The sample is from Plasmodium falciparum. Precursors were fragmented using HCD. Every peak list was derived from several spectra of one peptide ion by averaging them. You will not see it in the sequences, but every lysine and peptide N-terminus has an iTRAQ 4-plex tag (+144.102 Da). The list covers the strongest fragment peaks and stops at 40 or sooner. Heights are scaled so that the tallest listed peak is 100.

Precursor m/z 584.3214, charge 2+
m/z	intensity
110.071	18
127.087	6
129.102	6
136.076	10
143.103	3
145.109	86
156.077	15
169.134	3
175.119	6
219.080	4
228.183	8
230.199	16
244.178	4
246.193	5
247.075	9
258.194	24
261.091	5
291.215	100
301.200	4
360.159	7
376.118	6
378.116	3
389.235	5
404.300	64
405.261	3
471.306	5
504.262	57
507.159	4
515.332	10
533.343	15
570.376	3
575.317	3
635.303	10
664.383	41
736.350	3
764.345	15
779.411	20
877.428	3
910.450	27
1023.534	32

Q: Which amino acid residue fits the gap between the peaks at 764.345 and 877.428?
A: They sit 113.083 apart, and that matches leucine or isoleucine (L/I) (residue mass 113.084).

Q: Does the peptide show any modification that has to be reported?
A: No modifications to list.

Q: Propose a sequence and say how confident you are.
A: {"LMDMELK": 0.99}

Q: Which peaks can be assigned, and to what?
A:
* 291.215 = y1
* 404.300 = y2
* 533.343 = y3
* 664.383 = y4
* 779.411 = y5
* 910.450 = y6
* 258.194 = b1
* 389.235 = b2
* 504.262 = b3
* 635.303 = b4
* 764.345 = b5
* 877.428 = b6
* 515.332 = y3-H2O
* 230.199 = a1
* 736.350 = a5
* 575.317 = precursor-H2O^2
* 219.080 = internal MD-CO
* 247.075 = internal MD
* 261.091 = internal ME
* 376.118 = internal DME
* 378.116 = internal MDM
* 507.159 = internal MDME
* 145.109 = tag ion

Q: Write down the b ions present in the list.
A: b1, b2, b3, b4, b5 and b6.